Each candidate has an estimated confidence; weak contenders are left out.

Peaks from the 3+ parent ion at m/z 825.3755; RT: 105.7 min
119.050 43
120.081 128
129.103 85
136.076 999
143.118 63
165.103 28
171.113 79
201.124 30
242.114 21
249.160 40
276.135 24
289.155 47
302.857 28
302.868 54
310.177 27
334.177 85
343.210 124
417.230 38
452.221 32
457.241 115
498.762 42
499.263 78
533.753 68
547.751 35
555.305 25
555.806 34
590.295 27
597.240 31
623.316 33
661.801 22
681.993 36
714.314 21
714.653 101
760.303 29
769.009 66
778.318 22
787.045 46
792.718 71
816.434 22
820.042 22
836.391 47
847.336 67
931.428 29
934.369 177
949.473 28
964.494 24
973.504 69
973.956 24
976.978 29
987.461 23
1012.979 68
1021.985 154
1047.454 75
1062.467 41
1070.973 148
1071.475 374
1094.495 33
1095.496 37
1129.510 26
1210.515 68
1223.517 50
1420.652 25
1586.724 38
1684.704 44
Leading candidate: GLYPGSSKPS(+79.97)PIYISSYSS(+79.97)PAR [75%]; or GLYPGSSKPS(+79.97)PIYISSYS(+79.97)SPAR [20%]
The peaks do not settle the modification site.
Species: Homo sapiens; Observed mass: 2473.105 Da
Fragment annotation (top candidate): 136.076 [imm. Y] | 1071.475 [y19++ isotope] | 934.369 [y8] | 1021.985 [y19-H3PO4++] | 1070.973 [y19++] | 343.210 [y3] | 457.241 [int. PGSSK] | 334.177 [b3] | 171.113 [b2] | 499.263 [y5-H3PO4] | 1047.454 [y9] | 792.718 [parent-H3PO4+++] | 1210.515 [y10] | 847.336 [y7] | 143.118 [a2] | 836.391 [y8-H3PO4] | 1684.704 [y14] | 1062.467 [y19-NH3++] | 1586.724 [y14-H3PO4] | 597.240 [y5] | 201.124 [int. IS] | 760.303 [y6] | 949.473 [y9-H3PO4] | 1420.652 [y12] | 973.956 [b18-H2O++] | 714.314 [y19+++] | 242.114 [int. PGS]

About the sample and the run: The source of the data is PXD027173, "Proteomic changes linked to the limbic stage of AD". Source organism: Homo sapiens. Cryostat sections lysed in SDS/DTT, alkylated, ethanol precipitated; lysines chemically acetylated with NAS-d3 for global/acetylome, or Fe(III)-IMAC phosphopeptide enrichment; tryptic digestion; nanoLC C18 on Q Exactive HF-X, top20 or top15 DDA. The sample: material: brain tissue, entorhinal cortex; clinical group: Alzheimer's disease (Braak stage III-IV); extract: Fe(III)-IMAC phosphopeptide enrichment. enzyme=trypsin. MS2 fragmentation method: HCD.